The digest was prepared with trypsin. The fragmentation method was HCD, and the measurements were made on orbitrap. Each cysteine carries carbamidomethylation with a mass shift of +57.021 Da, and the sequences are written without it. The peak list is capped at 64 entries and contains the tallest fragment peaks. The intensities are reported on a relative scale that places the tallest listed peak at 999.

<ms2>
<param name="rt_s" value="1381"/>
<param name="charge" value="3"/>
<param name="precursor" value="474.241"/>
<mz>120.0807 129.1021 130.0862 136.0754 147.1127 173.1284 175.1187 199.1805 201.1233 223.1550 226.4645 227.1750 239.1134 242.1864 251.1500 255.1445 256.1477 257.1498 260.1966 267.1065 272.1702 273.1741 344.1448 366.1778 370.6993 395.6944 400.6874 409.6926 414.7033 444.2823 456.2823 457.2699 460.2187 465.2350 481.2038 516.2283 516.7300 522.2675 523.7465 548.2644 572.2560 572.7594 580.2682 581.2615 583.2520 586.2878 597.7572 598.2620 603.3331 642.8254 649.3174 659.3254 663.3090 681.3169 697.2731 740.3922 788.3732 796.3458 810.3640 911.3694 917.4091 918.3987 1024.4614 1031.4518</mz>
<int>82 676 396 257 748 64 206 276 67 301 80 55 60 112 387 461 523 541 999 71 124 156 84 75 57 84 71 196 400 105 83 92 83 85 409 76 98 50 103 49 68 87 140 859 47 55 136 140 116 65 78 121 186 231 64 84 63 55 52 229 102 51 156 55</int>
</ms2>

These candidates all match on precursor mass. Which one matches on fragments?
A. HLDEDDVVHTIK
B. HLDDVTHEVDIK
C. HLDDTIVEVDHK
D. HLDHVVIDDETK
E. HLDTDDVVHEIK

B, peptide HLDDVTHEVDIK.

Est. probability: 0.99
Identified fragments:
260.1966	y2
581.2615	b10^2
147.1127	y1
129.1021	y1-H2O
481.2038	b4
130.0862	y1-NH3
251.1500	b2
223.1550	a2
681.3169	b6
409.6926	b7^2
663.3090	b6-H2O
580.2682	b5
603.3331	y5
242.1864	y2-H2O
523.7465	b9^2
457.2699	y4-NH3
572.7594	b10-H2O^2 M+1
740.3922	y6
344.1448	internal LDD
456.2823	y4-H2O
366.1778	b3
400.6874	b7-H2O^2
267.1065	internal HE
572.2560	b10-H2O^2
201.1233	internal VT
173.1284	internal VT-CO
239.1134	internal TH
370.6993	y6^2